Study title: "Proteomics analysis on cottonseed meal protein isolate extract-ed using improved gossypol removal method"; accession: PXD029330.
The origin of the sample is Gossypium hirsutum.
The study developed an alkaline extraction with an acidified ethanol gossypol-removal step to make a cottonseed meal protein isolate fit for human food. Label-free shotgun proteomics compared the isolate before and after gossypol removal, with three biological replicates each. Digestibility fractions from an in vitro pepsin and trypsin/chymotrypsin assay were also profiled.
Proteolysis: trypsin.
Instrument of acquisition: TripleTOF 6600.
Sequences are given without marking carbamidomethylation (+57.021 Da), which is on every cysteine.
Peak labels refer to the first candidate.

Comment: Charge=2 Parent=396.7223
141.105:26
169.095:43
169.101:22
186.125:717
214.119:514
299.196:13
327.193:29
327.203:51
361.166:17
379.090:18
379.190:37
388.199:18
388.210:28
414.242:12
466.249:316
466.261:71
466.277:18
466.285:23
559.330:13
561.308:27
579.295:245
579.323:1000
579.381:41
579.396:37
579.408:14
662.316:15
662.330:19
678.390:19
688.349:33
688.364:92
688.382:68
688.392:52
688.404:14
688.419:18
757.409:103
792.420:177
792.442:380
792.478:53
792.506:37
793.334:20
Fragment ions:
  466.249 y4
  579.323 y5 +L
  678.390 y6 +V
  214.119 b2 +NV
  327.203 b3 +L
  414.242 b4 +S
  561.308 y5-H2O
  186.125 a2
  388.210 precursor-NH3++
  792.442 precursor
Rank 1: NVLSGFR, 85%
Modified residues: none | Molecular formula: C35H57N11O10 | Calculated mass: 791.4290 Da | Explained intensity: 69% | Peptide ends: one end was not made by the enzyme | Order not fixed by the main ion series: G5-R7